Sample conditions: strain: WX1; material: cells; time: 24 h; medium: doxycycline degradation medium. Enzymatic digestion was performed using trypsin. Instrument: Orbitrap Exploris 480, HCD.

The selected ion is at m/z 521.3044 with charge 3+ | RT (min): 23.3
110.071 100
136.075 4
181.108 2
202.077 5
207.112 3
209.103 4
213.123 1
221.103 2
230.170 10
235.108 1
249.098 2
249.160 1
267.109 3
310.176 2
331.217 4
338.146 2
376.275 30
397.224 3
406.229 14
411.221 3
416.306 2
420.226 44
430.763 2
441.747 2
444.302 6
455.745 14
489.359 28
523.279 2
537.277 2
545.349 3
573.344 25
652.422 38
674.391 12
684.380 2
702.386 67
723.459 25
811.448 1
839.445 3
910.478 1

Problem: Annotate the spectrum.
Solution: y1 (376.275), y2 (489.359), y3 (652.422), y4 (723.459), y5^2 (430.763), b1 (331.217), b2 (444.302), b3 (573.344), b4 (702.386), b5 (839.445), b5^2 (420.226), b6 (910.478), b6^2 (455.745), b7^2 (537.277), b4-18 (684.380), b5-18^2 (411.221), a2 (416.306), a3 (545.349), a4 (674.391), a5 (811.448), internal HA-28 (181.108), internal AY-28 (207.112), internal HA (209.103), internal AY (235.108), internal EH-18 (249.098), internal EH (267.109), internal EHA (338.146), imm(H) (110.071), imm(Y) (136.075), tag ion (230.170)

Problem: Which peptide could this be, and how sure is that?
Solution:
* (tmt)-TIEEHAYIK(tmt) (confidence 99%)

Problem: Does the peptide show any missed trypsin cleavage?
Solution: No site was missed.